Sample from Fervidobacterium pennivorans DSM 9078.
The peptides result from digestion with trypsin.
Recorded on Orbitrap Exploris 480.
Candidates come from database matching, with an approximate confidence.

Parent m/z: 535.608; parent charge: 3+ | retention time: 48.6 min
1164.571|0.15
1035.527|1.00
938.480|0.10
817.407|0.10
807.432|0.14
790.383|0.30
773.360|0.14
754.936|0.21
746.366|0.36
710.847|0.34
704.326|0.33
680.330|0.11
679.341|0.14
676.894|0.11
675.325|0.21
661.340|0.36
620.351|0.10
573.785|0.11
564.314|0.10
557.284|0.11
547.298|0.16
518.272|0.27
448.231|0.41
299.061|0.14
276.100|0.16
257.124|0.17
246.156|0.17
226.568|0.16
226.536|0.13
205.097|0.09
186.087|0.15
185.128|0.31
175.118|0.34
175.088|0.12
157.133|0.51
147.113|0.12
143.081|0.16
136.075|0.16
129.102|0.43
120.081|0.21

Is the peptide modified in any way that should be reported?
Modifications to report: none.

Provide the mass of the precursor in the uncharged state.
A neutral mass of 1603.802 Da follows from (m/z − 1.00728) × 3.

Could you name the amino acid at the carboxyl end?
R, arginine.

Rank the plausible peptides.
{"IAAGQEPMKDEIFR": "very strong"}

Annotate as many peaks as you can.
1035.53 is y8 | 157.13 is a2 | 746.37 is y13++ | 710.85 is y12++ | 175.12 is y1 | 185.13 is b2 | 518.27 is y8++ | 120.08 is immonium F | 675.33 is y11++ | 257.12 is int. AGQ | 143.08 is int. AA | 186.09 is int. GQ | 1164.57 is y9 | 679.34 is y5 | 807.43 is y6 | 573.79 is y9-H2O++ | 938.48 is y7 | 564.31 is y4

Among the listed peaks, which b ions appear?
b2.